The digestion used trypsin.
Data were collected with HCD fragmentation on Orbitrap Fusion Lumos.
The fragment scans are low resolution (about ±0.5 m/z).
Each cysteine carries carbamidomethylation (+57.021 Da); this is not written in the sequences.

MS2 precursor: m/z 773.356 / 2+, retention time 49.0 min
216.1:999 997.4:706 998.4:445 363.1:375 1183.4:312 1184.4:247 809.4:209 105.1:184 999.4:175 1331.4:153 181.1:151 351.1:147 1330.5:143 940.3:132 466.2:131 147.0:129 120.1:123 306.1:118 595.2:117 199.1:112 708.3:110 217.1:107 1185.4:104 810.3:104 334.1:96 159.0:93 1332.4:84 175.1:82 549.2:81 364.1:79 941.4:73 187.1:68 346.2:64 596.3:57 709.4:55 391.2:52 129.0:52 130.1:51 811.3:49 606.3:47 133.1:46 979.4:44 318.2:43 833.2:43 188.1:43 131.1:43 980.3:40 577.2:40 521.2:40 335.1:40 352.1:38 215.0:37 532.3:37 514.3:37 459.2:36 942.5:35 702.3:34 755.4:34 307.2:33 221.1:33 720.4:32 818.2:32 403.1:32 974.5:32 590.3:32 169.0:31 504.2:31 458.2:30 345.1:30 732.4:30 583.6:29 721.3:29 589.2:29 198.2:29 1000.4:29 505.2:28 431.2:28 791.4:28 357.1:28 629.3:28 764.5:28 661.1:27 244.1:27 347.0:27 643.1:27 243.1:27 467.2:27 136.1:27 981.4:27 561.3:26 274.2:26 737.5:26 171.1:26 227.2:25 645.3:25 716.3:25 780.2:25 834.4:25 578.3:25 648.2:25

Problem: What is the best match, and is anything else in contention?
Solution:
1. SQFWGMTLEDGFK, confident, 99%

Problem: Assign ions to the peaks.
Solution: 147.0 is y1+, 351.1 is y3+, 466.2 is y4+, 595.2 is y5+, 708.3 is y6+, 809.4 is y7+, 940.3 is y8+, 997.4 is y9+, 1183.4 is y10+, 1330.5 is y11+, 216.1 is b2+, 363.1 is b3+, 549.2 is b4+, 606.3 is b5+, 129.0 is y1-H2O+, 334.1 is y3-NH3+, 577.2 is y5-H2O+, 791.4 is y7-H2O+, 979.4 is y9-H2O+, 199.1 is b2-NH3+, 345.1 is b3-H2O+, 532.3 is b4-NH3+, 589.2 is b5-NH3+, 521.2 is a4+, 120.1 is imm F, 159.0 is imm W, 352.1 is y3+ 13C, 364.1 is b3+ 13C, 467.2 is y4+ 13C, 596.3 is y5+ 13C, 709.4 is y6+ 13C, 810.3 is y7+ 13C, 941.4 is y8+ 13C, 998.4 is y9+ 13C, 1184.4 is y10+ 13C

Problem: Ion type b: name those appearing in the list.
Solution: b2, b3, b4 and b5.